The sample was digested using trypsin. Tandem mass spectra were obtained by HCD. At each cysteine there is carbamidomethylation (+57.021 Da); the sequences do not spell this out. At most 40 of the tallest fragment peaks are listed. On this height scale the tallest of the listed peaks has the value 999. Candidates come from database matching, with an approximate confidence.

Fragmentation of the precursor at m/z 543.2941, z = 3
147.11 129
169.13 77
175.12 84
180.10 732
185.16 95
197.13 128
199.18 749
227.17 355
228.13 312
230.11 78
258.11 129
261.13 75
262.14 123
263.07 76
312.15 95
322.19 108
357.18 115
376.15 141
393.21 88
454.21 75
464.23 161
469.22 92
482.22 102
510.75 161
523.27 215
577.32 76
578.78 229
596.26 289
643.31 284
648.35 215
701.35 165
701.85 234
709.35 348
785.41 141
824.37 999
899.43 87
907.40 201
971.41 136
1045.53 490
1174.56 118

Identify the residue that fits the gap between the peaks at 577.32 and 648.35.
The gap comes to 71.03. The residue that fits is alanine (A), residue mass 71.04.

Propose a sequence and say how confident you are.
LLVQEPYHAITTDK
Confidence: 99%
Lower-ranked matches: none close

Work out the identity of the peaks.
147.11 y1, 199.18 a2, 227.17 b2, 228.13 int. VQ, 230.11 int. QE-CO, 258.11 int. QE, 262.14 y2, 322.19 int. HAI, 357.18 int. VQE, 393.21 y7^2, 464.23 y4, 469.22 int. PYHA, 523.27 y9^2, 577.32 y5, 578.78 y10-H2O^2, 648.35 y6, 701.35 y12^2, 701.85 y12^2+i, 785.41 y7, 1045.53 y9, 1174.56 y10